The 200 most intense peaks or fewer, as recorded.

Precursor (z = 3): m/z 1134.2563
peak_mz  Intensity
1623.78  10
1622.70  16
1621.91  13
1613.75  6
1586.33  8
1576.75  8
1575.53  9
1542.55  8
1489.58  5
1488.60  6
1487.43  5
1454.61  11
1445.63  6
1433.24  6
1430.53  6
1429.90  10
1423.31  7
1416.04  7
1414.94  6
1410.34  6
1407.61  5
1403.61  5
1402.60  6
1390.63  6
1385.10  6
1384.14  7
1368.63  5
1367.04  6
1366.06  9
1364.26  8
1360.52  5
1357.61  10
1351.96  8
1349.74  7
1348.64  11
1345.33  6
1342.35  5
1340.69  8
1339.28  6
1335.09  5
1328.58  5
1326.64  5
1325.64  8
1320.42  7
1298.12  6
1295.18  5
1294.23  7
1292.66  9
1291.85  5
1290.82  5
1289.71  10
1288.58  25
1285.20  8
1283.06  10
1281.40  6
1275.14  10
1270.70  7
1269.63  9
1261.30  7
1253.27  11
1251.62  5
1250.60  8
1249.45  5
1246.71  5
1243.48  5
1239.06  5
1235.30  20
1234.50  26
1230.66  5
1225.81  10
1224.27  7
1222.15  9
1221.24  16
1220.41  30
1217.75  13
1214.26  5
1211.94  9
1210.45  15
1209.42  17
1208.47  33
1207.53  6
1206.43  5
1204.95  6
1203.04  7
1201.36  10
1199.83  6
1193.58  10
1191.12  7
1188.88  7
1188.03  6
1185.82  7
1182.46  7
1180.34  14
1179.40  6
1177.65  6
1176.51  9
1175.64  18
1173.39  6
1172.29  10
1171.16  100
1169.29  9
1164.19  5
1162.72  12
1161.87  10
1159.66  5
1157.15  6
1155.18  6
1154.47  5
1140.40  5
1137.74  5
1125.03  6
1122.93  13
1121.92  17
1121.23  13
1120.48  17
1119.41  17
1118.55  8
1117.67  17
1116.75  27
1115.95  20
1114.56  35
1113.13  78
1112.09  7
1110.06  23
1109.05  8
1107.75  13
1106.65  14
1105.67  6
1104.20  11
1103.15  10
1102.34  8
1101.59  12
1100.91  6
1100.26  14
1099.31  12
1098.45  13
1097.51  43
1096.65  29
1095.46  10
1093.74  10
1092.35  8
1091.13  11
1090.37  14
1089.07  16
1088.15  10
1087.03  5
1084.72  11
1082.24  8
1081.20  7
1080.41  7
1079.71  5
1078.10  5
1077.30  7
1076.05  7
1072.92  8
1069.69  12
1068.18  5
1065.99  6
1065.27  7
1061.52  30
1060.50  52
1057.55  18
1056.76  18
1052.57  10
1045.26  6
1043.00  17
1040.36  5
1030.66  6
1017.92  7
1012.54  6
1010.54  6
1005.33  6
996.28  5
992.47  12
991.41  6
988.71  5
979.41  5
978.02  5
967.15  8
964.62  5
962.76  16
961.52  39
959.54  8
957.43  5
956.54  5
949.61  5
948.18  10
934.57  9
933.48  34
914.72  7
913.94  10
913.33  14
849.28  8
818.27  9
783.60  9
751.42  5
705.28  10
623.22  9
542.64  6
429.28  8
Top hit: [TMT6plex]-AQLYIDC[Carbamidomethyl]DK[TMT6plex]MESAELDVPIQSIFTR
Match confidence: confident, 99%
Intensity explained: 23%
Bond coverage: 12 of 24
Protein: Thrombospondin-1 (Thbs1, P35441)
Protein's organism: Mus musculus
Peak annotations: 429.28 = b(2), 623.22 = y(5), 705.28 = b(4), 751.42 = y(6), 783.60 = b(9)²⁺, 933.48 = b(6), 934.57 = b(6) 13C, 961.52 = y(8), 992.47 = b(13)²⁺, 1060.50 = y(9), 1061.52 = y(9) 13C, 1097.51 = y(17)²⁺, 1171.16 = b(16)²⁺, 1175.64 = y(10), 1176.51 = y(10) 13C, 1208.47 = b(8), 1209.42 = b(8) 13C, 1234.50 = y(19)²⁺, 1288.58 = y(11), 1289.71 = y(11) 13C, 1348.64 = y(21)²⁺

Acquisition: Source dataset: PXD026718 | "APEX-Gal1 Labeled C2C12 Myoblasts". Organism: Mus musculus. The sample: strain: C2C12; material: myoblast cells; treatment: APEX-galectin-1 proximity labeling; extract: streptavidin enrichment of biotinylated proteins. The proteins underwent trypsin digestion. For these measurements the instrument was Orbitrap Fusion and fragmentation was done by CID. Fragment masses are of low resolution, good to about 0.5 m/z.